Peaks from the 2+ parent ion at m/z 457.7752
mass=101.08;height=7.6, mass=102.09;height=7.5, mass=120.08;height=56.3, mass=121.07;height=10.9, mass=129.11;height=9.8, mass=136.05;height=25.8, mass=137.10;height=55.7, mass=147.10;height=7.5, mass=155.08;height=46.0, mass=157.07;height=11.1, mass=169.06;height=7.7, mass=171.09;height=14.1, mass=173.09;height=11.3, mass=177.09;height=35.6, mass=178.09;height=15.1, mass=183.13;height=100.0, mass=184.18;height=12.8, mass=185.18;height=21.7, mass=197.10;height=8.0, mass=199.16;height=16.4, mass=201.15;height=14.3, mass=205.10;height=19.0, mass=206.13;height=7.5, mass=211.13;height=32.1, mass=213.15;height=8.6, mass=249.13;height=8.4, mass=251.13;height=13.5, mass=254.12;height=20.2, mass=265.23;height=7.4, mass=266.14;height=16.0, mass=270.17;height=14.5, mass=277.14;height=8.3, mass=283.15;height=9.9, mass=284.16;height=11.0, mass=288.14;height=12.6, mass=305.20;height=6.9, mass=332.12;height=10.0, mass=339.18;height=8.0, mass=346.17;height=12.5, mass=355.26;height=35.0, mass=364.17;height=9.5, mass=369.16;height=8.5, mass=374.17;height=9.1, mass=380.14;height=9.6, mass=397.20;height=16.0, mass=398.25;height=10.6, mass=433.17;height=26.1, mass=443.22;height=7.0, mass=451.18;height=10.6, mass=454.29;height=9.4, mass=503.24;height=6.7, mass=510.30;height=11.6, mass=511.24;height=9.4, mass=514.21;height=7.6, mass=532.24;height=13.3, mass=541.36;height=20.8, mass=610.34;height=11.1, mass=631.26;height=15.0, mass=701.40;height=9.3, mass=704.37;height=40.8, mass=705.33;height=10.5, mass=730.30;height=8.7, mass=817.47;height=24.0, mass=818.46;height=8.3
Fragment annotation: 136.05 imm(Y), 137.10 y1-H2O, 155.08 y1, 183.13 a2, 211.13 b2, 254.12 y2, 346.17 a3, 355.26 y3, 374.17 b3, 443.22 b4-H2O, 454.29 y4, 541.36 y5, 704.37 y6, 705.33 y6 M+1, 817.47 y7, 818.46 y7 M+1
Suggested sequence: PLYSVTVK[Label:13C(6)15N(2)]
Estimated probability: 99%
Lower-ranked matches: none found
Precursor mass error: -0.6 ppm | Explained intensity: 43% | Protein match: Ubiquitin carboxyl-terminal hydrolase 14 (USP14, P54578) | Position in protein: 2-9 | Organism: Homo sapiens | Stretches of unproven order: none

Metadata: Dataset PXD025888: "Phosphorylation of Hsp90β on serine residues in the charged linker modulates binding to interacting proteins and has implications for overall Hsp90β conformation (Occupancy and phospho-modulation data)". The biological source of the sample is Homo sapiens. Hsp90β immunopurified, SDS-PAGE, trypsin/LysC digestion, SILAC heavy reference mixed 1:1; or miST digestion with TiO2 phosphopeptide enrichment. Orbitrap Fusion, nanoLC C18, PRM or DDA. Spectra from Orbitrap Fusion. Fragment tolerance: 0.5 m/z.